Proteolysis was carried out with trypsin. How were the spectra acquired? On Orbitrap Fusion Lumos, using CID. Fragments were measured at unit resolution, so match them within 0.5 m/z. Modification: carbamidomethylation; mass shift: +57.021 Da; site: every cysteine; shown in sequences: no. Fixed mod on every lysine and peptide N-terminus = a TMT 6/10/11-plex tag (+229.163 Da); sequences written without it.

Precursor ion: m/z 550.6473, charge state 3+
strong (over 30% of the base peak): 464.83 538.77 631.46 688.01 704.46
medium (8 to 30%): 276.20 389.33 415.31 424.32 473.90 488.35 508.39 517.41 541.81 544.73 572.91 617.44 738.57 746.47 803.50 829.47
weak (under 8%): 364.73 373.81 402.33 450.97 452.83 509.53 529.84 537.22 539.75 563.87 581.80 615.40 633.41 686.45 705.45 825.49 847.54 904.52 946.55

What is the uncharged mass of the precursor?
1648.920 Da. Working: subtract the proton mass 1.00728 from the m/z, then multiply by 3.

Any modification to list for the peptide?
Modifications to report: none.

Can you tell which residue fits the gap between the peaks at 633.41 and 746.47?
The residue mass of leucine or isoleucine (L/I) is 113.08, which matches the gap of 113.06.

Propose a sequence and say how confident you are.
1) TQSSLTVSEVLTR - very high

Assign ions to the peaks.
464.83 is b7-H2O++, 688.01 is b11++, 704.46 is y6, 631.46 is b10++, 276.20 is y2, 738.57 is b12++, 517.41 is b8++, 424.32 is b6++, 473.90 is b7++, 617.44 is y5, 572.91 is b9-H2O++, 389.33 is y3, 488.35 is y4, 415.31 is b6-H2O++, 544.73 is p-H2O+++, 746.47 is b5, 803.50 is y7, 508.39 is b8-H2O++, 829.47 is b6-H2O, 847.54 is b6, 904.52 is y8, 705.45 is y6 isotope, 452.83 is y8++, 581.80 is b9++, 402.33 is y7++, 633.41 is b4, 946.55 is b7, 615.40 is b4-H2O, 686.45 is y6-H2O